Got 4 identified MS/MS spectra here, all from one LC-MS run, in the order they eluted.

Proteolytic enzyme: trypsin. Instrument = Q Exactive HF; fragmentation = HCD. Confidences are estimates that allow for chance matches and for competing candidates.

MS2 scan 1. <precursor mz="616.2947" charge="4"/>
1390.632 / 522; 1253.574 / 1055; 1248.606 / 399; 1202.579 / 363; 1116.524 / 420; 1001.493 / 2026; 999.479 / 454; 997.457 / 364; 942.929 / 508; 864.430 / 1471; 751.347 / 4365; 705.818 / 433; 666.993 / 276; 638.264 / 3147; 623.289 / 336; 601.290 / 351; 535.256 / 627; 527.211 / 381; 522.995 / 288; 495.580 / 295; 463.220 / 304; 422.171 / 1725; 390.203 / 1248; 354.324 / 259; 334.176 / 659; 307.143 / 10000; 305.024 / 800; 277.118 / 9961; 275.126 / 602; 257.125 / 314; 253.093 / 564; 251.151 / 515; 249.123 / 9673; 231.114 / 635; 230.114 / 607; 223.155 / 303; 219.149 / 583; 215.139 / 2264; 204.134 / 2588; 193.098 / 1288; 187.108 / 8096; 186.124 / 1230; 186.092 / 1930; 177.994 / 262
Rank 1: SVFELTQQHHHDHLICLDCGK selected as M+2
Confidence: confident
Calculated monoisotopic mass: 2459.1474 Da
Labelled peaks: y3+ = 307.14; internal FE = 277.12; internal FE-CO = 249.12; b2+ = 187.11; y7+ = 751.35; y6+ = 638.26; y2+ = 204.13; internal LT = 215.14; y9+ = 1001.49; y4+ = 422.17; y8+ = 864.43; internal FEL = 390.20; y2-H2O+ = 186.12; y11+ = 1253.57; b3+ = 334.18; y5+ = 535.26; internal TQ = 230.11; internal HH = 275.13; internal HD = 253.09; y12+ = 1390.63; internal HL = 251.15; y16++ = 942.93; y17++ = 999.48; y10+ = 1116.52; internal HHHD = 527.21; internal QQ = 257.13; b4+ = 463.22; internal HL-CO = 223.16

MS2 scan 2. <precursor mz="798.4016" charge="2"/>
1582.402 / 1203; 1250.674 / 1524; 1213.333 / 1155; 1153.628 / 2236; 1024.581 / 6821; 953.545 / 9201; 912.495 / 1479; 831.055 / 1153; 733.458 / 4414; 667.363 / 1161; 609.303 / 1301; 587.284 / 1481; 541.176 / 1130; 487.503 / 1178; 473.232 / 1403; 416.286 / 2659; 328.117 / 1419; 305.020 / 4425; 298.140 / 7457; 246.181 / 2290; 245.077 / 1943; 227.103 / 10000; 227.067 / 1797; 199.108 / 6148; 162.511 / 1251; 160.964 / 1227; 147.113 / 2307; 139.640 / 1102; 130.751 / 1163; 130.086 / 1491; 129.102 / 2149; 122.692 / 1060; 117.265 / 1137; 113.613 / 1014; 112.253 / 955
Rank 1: EDTPEAGYFAVAVVK
Confidence: confident
Calculated monoisotopic mass: 1594.7879 Da
Peptide ends: one end was not made by the enzyme
Labelled peaks: internal PE = 227.10; y9+ = 953.55; internal PEA = 298.14; y10+ = 1024.58; internal TP = 199.11; y7+ = 733.46; y4+ = 416.29; y1+ = 147.11; y2+ = 246.18; y11+ = 1153.63; y1-H2O+ = 129.10; b2+ = 245.08; b2-H2O+ = 227.07; y12+ = 1250.67; y1-NH3+ = 130.09; b3-H2O+ = 328.12; y13-H2O++ = 667.36

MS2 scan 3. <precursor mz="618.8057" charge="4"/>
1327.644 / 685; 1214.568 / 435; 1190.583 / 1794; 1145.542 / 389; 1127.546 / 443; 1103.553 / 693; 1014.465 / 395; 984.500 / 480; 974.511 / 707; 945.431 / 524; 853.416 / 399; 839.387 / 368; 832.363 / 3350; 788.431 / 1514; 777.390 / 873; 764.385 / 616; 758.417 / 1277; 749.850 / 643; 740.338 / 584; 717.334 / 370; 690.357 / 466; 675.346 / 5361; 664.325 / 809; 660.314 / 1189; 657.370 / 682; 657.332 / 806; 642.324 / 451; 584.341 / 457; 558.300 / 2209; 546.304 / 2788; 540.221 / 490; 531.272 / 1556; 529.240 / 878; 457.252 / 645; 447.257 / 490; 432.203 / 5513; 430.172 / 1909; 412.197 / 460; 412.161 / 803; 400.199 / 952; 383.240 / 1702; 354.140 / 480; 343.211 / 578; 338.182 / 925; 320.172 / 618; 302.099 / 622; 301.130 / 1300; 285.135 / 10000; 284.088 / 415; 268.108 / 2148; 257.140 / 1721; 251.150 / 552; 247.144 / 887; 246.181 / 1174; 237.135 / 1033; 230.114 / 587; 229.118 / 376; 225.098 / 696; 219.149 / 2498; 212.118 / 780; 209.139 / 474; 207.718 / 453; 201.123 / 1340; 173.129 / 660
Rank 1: FHFVEGDISIHSEWIEYHVK
Confidence: confident
Calculated monoisotopic mass: 2471.1910 Da
Peptide ends: one end was not made by the enzyme
Labelled peaks: b2+ = 285.14; b3+ = 432.20; y5+ = 675.35; b7+ = 832.36; y4+ = 546.30; internal FV-CO = 219.15; internal EYH = 430.17; y9+ = 1190.58; a2+ = 257.14; y3+ = 383.24; b4+ = 531.27; y6+ = 788.43; internal IS = 201.12; internal YH = 301.13; b5+ = 660.31; y2+ = 246.18; internal HV = 237.14; internal YHV = 400.20; internal SIH = 338.18; internal FV = 247.14; internal EYHV = 529.24; y10++ = 664.33; y5-H2O+ = 657.33; internal EYH-H2O = 412.16; y7+ = 974.51; internal HS = 225.10; y8+ = 1103.55; y10+ = 1327.64; internal IS-CO = 173.13; b13++ = 749.85; internal EGD = 302.10; internal SIH-H2O = 320.17; y12++ = 764.39; internal IH = 251.15; internal HSEW = 540.22; internal HSE = 354.14; internal HV-CO = 209.14; b10-H2O+ = 1127.55; internal EGD-H2O = 284.09; b9-H2O+ = 1014.47; internal VE = 229.12; b6+ = 717.33

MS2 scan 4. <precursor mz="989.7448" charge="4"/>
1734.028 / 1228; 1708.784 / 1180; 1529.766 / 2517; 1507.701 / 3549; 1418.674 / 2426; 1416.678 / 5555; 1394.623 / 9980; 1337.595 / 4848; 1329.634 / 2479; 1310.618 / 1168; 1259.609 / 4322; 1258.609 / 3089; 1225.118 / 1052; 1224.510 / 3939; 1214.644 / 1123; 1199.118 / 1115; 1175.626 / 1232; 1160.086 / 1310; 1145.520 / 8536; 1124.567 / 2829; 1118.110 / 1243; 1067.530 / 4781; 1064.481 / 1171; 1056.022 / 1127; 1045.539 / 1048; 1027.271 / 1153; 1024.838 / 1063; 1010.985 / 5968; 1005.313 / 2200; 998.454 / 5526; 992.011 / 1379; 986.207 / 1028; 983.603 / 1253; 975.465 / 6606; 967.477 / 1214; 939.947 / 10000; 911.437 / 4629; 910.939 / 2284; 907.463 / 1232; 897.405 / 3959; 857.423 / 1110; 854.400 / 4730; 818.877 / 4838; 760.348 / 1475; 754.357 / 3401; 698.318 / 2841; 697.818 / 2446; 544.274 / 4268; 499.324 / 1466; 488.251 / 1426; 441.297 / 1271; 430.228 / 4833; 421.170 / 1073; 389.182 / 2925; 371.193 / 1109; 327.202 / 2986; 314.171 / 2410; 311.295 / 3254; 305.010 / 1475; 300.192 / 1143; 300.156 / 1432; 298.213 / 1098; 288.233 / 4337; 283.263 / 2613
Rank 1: TVVFAYHDMGCLGIEALLAAGYEISAIFTHTDNPGEK selected as M+2
Confidence: probable
Calculated monoisotopic mass: 3952.9016 Da
Labelled peaks: y17++ = 939.95; b13+ = 1394.62; y10+ = 1145.52; y18++ = 975.47; y19++ = 1010.99; y13+ = 1416.68; y9+ = 998.45; b12+ = 1337.60; b15++ = 818.88; y4+ = 430.23; y20++ = 1067.53; b16++ = 854.40; y16++ = 911.44; y11+ isotope = 1259.61; y5+ = 544.27; y8+ = 897.41; b11+ = 1224.51; b14+ = 1507.70; b14++ = 754.36; y11+ = 1258.61; b13++ isotope = 698.32; y14+ = 1529.77; y12+ = 1329.63; b13++ = 697.82; internal IEA = 314.17; b17++ = 910.94; y7+ = 760.35; internal GIE = 300.16; b18++ = 967.48; b9+ = 1064.48; b3+ = 300.19; internal GIEA = 371.19; internal ALL = 298.21; internal AGYE = 421.17